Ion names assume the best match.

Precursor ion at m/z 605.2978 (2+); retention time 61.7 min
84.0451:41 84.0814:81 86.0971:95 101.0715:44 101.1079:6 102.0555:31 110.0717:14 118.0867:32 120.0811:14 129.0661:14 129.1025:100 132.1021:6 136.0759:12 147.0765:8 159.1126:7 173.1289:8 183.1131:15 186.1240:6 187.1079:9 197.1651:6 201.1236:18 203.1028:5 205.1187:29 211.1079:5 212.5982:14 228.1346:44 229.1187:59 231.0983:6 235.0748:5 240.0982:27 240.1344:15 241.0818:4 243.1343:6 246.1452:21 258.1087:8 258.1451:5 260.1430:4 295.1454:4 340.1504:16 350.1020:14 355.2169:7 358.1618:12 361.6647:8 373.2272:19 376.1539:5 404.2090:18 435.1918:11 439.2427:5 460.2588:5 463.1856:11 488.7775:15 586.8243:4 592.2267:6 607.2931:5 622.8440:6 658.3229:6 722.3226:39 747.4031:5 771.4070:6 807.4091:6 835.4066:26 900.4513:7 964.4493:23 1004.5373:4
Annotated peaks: {"y1": 118.0867, "y2": 246.1452, "b2": 260.1430, "b3": 373.2272, "b4": 460.2588, "b5": 607.2931, "b6": 722.3226, "b6²⁺": 361.6647, "b7": 835.4066, "b8": 964.4493, "y2-H2O": 228.1346, "y2-NH3": 229.1187, "y3-NH3": 358.1618, "b3-H2O": 355.2169, "b5-H2O²⁺": 295.1454, "b6-CH4SO": 658.3229, "b7-CH4SO": 771.4070, "b8-CH4SO": 900.4513, "a1": 101.1079, "a7": 807.4091, "internal SM[Oxidation]D": 350.1020, "internal M[Oxidation]DI": 376.1539, "internal ISM[Oxidation]D": 463.1856, "E-H2O immonium": 84.0451, "K-NH3 immonium": 84.0814, "L/I immonium": 86.0971, "Q immonium": 101.0715, "E immonium": 102.0555}
Peptide candidates:
  KMISM[Oxidation]DIEQV (confident)
Mods: oxidation on M5 | Formula: C50H88N12O18S2 | Calculated monoisotopic mass: 1208.5781 Da | Bond coverage: 8 of 9 | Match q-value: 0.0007 | Source protein: 3-hydroxy-3-methylglutaryl-coenzyme A reductase (HMGCR, P04035) | Position in protein: 314-323

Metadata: The specimen is from Homo sapiens. Recorded for this sample: strain: HAP1; material: cultured cells; extract: HLA class I immunopeptides (W6/32 immunoprecipitation). No enzymatic digestion preceded the measurement of these peptides. Instrument = Q Exactive HF; fragmentation = HCD.